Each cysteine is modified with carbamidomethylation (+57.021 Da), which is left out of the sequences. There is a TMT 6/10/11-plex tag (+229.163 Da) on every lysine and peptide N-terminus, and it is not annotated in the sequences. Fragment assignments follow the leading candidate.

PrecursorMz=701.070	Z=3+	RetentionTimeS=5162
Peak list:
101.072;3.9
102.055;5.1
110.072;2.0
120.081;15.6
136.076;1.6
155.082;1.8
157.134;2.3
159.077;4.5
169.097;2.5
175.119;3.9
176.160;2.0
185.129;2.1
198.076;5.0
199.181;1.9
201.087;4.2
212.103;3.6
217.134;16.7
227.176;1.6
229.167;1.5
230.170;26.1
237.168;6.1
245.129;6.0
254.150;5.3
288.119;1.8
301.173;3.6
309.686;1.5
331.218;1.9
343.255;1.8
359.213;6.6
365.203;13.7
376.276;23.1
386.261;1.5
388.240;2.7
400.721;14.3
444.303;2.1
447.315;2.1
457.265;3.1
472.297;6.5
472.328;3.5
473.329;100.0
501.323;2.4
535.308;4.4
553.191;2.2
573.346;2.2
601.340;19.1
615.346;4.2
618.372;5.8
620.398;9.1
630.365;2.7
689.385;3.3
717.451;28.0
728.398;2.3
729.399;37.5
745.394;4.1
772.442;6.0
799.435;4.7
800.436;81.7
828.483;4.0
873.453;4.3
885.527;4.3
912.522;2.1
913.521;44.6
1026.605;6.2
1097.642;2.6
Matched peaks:
* 101.072 = immonium Q
* 102.055 = immonium E
* 120.081 = immonium F
* 157.134 = internal AL-CO
* 159.077 = internal AS
* 185.129 = internal AL
* 199.181 = internal LL-CO
* 201.087 = internal AE
* 217.134 = internal PF-CO
* 227.176 = internal LL
* 230.170 = intact tag
* 237.168 = y2(2+)
* 245.129 = internal PF
* 288.119 = internal SAE
* 331.218 = a1
* 359.213 = b1
* 376.276 = y1
* 444.303 = a2
* 472.297 = b2
* 473.329 = y2
* 573.346 = a3
* 601.340 = b3
* 620.398 = y3
* 717.451 = y4
* 729.399 = b4
* 772.442 = a5
* 800.436 = b5
* 828.483 = y5-H2O
* 885.527 = a6
* 913.521 = b6
* 1026.605 = b7
* 1097.642 = b8
Top candidate: ELEQALLASAEPFPK (99%)
Modified residues: only the fixed ones
Molecular formula: C91[13C]8H159N19[15N]2O28
Theoretical neutral mass: 2100.1873 Da
Bonds covered: 12 of 14
Protein: A-kinase anchor protein 9 (Akap9, Q70FJ1)
Protein's organism: Mus musculus
Measured neutral mass: 2100.188 Da
Residues the ladder does not order: S9-E11

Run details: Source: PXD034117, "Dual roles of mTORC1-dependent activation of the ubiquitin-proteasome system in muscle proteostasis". Sample species: Mus musculus. Sample conditions: material: skeletal muscle. Digestion enzyme: trypsin. Measured on Q Exactive HF.